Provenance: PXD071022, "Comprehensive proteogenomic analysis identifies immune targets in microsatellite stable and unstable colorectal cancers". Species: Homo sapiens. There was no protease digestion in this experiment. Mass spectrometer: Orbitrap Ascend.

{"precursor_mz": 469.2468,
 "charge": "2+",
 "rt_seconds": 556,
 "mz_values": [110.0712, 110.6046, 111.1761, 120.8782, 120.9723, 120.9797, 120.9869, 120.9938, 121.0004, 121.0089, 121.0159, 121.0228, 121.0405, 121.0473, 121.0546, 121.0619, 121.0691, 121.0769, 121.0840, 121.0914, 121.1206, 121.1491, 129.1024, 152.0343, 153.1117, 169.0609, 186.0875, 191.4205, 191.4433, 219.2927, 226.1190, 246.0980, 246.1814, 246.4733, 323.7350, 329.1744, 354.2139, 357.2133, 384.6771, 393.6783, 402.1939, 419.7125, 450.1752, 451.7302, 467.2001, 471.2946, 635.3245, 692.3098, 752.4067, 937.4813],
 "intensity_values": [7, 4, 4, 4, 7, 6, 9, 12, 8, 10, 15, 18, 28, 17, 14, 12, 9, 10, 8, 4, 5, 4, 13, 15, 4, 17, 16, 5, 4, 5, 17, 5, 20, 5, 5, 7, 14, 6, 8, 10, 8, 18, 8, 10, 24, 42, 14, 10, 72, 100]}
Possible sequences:
- GQGSHPQKV - highly likely
Calculated mass: 936.4777 Da
Precursor error: +1.4 ppm
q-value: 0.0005
Protein: Filamin-B (FLNB, O75369)
Protein positions: 737-745
Observed mass: 936.479 Da
Residues the ladder does not order: G1-Q2, G3-H5, P6-Q7, K8-V9
Peak labels: 110.07 -> immonium H; 169.06 -> b2-17; 186.09 -> b2; 246.18 -> y2; 354.21 -> PQK internal; 357.21 -> y3-17; 402.19 -> b8-17^2; 450.18 -> b5-17; 467.20 -> b5; 471.29 -> y4; 692.31 -> b7; 752.41 -> y7; 937.48 -> precursor